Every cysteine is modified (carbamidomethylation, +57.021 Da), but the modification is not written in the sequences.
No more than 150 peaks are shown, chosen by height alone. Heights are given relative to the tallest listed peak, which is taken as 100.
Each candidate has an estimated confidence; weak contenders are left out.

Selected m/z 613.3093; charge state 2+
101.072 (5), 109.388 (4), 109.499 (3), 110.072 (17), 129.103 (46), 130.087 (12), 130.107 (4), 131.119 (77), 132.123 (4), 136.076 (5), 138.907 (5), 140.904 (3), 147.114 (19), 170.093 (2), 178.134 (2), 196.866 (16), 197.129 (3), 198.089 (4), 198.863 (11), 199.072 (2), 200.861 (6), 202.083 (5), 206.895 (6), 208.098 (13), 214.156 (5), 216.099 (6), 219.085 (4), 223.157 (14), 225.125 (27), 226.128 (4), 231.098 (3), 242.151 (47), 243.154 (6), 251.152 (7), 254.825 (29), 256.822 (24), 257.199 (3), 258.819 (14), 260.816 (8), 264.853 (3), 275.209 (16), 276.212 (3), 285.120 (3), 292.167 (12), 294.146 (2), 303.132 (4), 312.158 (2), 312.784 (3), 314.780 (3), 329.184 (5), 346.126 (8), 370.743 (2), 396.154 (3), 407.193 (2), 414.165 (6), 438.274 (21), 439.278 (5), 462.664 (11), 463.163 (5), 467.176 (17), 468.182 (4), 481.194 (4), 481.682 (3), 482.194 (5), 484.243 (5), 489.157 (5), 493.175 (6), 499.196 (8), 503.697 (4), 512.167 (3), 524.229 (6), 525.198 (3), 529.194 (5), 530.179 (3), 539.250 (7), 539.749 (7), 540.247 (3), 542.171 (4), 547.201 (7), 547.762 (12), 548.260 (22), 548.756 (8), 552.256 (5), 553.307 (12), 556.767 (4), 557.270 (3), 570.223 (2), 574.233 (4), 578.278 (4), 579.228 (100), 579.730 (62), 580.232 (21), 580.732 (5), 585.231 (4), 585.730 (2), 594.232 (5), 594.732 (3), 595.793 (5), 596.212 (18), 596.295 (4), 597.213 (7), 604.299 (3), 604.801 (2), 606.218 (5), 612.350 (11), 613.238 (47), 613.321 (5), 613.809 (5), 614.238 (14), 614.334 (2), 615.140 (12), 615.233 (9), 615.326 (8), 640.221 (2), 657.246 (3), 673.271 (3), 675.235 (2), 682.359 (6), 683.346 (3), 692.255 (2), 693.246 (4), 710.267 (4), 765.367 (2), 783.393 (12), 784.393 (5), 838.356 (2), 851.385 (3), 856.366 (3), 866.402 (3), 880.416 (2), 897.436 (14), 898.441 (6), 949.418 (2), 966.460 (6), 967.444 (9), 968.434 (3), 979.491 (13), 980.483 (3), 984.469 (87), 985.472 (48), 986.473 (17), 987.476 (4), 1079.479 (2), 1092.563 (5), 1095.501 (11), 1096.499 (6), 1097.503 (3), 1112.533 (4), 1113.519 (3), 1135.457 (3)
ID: LQSNTEDYKK (0.99)
Mods: none | Elemental formula: C52H84N14O20 | Calculated monoisotopic mass: 1224.5986 Da | Precursor error: +4.4 ppm | Protein match: Csp37p (CSP37, Q5A9D4) | Measured neutral mass: 1224.604 Da
Interpreted peaks: 101.07 (immonium Q), 129.10 (y1-H2O), 130.09 (y1-NH3), 130.11 (y1-H2O 13C), 136.08 (immonium Y), 147.11 (y1), 214.16 (a2), 225.13 (b2-NH3), 226.13 (b2-NH3 13C), 242.15 (b2), 243.15 (b2 13C), 257.20 (y2-H2O), 275.21 (y2), 276.21 (y2 13C), 285.12 (internal SNT-H2O), 303.13 (internal SNT), 312.16 (b3-NH3), 329.18 (b3), 346.13 (internal TED), 407.19 (internal DYK), 438.27 (y3), 439.28 (y3 13C), 547.76 (y9-H2O(2+)), 548.26 (y9-NH3(2+)), 548.76 (y9-NH3(2+) 13C), 553.31 (y4), 556.77 (y9(2+)), 557.27 (y9(2+) 13C), 604.30 (prec-H2O(2+)), 604.80 (prec-H2O(2+) 13C), 783.39 (y6), 784.39 (y6 13C), 880.42 (y7-NH3), 897.44 (y7), 898.44 (y7 13C), 966.46 (y8-H2O), 967.44 (y8-NH3), 984.47 (y8), 985.47 (y8 13C), 986.47 (y8 13C2), 987.48 (y8 13C3), 1095.50 (y9-NH3), 1096.50 (y9-NH3 13C), 1097.50 (y9-NH3 13C2), 1112.53 (y9)

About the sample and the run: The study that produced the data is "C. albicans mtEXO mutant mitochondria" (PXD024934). Organism: Candida albicans. The sample: material: isolated mitochondria; extract: FASP trypsin digest. Proteins were proteolysed with trypsin. Setup: LTQ Orbitrap Elite, HCD.